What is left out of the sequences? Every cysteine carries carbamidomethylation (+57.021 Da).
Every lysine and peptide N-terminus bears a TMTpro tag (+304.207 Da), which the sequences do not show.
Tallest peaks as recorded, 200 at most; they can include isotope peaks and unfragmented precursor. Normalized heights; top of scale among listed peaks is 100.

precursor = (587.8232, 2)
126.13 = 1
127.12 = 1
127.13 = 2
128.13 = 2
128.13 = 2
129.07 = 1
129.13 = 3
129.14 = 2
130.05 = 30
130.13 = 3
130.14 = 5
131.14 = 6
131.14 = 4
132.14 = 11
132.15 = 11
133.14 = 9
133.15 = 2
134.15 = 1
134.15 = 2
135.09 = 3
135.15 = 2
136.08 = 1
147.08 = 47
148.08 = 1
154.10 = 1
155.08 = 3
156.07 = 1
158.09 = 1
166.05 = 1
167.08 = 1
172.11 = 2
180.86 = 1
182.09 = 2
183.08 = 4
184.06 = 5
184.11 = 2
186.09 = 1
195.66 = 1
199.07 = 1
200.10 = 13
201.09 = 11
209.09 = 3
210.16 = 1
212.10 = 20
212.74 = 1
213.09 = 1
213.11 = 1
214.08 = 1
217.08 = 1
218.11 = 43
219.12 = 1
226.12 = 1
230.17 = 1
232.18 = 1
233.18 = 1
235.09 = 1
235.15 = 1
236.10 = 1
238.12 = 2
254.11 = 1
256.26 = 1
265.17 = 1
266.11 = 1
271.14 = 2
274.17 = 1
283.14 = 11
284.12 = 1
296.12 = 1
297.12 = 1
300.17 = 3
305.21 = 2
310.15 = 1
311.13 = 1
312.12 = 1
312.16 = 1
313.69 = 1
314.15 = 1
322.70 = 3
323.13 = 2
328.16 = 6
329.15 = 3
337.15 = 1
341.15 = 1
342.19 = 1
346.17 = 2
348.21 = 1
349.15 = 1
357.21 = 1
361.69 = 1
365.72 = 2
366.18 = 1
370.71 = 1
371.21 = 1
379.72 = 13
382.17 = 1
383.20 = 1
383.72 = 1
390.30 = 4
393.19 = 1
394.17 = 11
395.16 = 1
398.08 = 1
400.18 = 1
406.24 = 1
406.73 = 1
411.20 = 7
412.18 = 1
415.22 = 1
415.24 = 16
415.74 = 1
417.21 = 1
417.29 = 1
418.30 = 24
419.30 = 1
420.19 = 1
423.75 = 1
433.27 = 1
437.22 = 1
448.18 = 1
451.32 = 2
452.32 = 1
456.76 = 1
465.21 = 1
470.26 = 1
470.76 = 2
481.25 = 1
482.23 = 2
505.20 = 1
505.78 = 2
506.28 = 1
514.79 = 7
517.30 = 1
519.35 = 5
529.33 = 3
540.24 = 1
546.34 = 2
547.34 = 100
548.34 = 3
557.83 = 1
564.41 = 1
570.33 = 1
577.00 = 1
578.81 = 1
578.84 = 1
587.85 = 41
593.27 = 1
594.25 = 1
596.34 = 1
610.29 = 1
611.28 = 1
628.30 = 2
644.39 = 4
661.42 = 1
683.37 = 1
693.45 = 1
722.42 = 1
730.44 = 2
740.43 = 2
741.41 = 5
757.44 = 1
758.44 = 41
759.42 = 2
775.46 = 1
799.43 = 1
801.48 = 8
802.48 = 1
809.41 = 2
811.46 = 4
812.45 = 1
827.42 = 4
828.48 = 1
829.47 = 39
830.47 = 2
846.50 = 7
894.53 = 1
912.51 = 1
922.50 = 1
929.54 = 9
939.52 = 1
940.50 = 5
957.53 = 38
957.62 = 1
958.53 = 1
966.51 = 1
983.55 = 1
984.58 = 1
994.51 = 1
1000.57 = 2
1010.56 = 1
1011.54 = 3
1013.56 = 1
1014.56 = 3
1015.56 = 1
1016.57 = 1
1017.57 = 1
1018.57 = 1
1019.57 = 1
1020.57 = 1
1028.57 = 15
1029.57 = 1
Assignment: LEPNAQAQ, probability 99%
Mods: only the fixed ones | Monoisotopic mass: 1173.6314 Da | Mass error: +0.3 ppm | Intensity explained: 70% | Backbone bonds with an ion: 7 of 7
Fragment annotation:
| m/z | ion |
|---|---|
| 126.13 | reporter |
| 127.12 | reporter |
| 127.13 | reporter |
| 128.13 | reporter |
| 128.13 | reporter |
| 129.07 | y1-H2O+ |
| 129.13 | reporter |
| 129.14 | reporter |
| 130.13 | reporter |
| 130.14 | reporter |
| 131.14 | reporter |
| 131.14 | reporter |
| 132.14 | reporter |
| 132.15 | reporter |
| 133.14 | reporter |
| 133.15 | reporter |
| 134.15 | reporter |
| 134.15 | reporter |
| 135.15 | reporter |
| 147.08 | y1+ |
| 148.08 | y1+ isotope |
| 158.09 | int(NA-CO) |
| 184.11 | int(PN-CO) |
| 186.09 | int(NA) |
| 200.10 | y2-H2O+ |
| 201.09 | y2-NH3+ |
| 212.10 | int(PN) |
| 213.11 | int(PN) isotope |
| 218.11 | y2+ |
| 219.12 | y2+ isotope |
| 271.14 | int(AQA) |
| 283.14 | int(PNA) |
| 305.21 | cleaved tag |
| 314.15 | int(NAQ) |
| 323.13 | int(EPN-H2O) |
| 328.16 | y3-H2O+ |
| 329.15 | y3-NH3+ |
| 341.15 | int(EPN) |
| 346.17 | y3+ |
| 390.30 | a1+ |
| 400.18 | y4-NH3+ |
| 411.20 | int(PNAQ) |
| 412.18 | int(EPNA) |
| 417.21 | y4+ |
| 418.30 | b1+ |
| 419.30 | b1+ isotope |
| 482.23 | int(PNAQA) |
| 519.35 | a2+ |
| 529.33 | b2-H2O+ |
| 547.34 | b2+ |
| 548.34 | b2+ isotope |
| 578.81 | prec-H2O++ |
| 611.28 | y6-NH3+ |
| 628.30 | y6+ |
| 644.39 | b3+ |
| 730.44 | a4+ |
| 740.43 | b4-H2O+ |
| 741.41 | b4-NH3+ |
| 758.44 | b4+ |
| 801.48 | a5+ |
| 802.48 | a5+ isotope |
| 811.46 | b5-H2O+ |
| 812.45 | b5-NH3+ |
| 829.47 | b5+ |
| 830.47 | b5+ isotope |
| 929.54 | a6+ |
| 939.52 | b6-H2O+ |
| 940.50 | b6-NH3+ |
| 957.53 | b6+ |
| 958.53 | b6+ isotope |
| 1000.57 | a7+ |
| 1010.56 | b7-H2O+ |
| 1011.54 | b7-NH3+ |
| 1028.57 | b7+ |
| 1029.57 | b7+ isotope |

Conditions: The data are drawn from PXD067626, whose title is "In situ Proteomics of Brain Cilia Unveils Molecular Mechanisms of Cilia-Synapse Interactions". Organism of origin: Mus musculus. Proximity biotinylation with an Arl13b-TurboID knock-in mouse was used to map the proteome of primary cilia in brain and compare it with kidney cilia. Streptavidin-enriched biotinylated proteins from TurboID and control tissues were quantified by multiplexed TMTpro proteomics after high-pH fractionation. Sample details: extract: streptavidin-enriched biotinylated proteins; fraction: fraction 3. Digested with trypsin. MS2 fragmentation method: HCD.